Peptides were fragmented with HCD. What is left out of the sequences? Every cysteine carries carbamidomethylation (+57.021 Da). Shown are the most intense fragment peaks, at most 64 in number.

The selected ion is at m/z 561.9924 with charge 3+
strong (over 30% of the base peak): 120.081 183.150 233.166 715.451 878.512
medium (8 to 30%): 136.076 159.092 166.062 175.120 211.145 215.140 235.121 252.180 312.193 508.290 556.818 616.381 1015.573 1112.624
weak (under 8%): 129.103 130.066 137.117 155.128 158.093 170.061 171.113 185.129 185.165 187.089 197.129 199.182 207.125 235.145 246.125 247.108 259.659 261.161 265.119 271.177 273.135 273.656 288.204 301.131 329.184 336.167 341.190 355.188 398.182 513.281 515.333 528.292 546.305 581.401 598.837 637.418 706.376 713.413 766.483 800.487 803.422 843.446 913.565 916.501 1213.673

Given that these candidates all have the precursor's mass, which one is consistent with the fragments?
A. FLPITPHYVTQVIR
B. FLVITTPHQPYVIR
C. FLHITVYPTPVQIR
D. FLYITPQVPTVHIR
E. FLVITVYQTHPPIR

It's A: FLPITPHYVTQVIR.

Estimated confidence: high, 99%
Fragment assignments: 175.120 (y1) | 288.204 (y2) | 515.333 (y4) | 616.381 (y5) | 715.451 (y6) | 878.512 (y7) | 1015.573 (y8) | 508.290 (y8(2+)) | 1112.624 (y9) | 556.818 (y9(2+)) | 1213.673 (y10) | 261.161 (b2) | 158.093 (y1-17) | 271.177 (y2-17) | 233.166 (a2) | 183.150 (LP-28 internal) | 197.129 (IT-18 internal) | 207.125 (PH-28 internal) | 211.145 (LP internal) | 215.140 (IT internal) | 235.121 (PH internal) | 273.135 (HY-28 internal) | 301.131 (HY internal) | 312.193 (PIT internal) | 329.184 (VTQ internal) | 336.167 (TPH internal) | 398.182 (PHY internal) | 546.305 (PITPH internal) | 120.081 (imm. F) | 136.076 (imm. Y)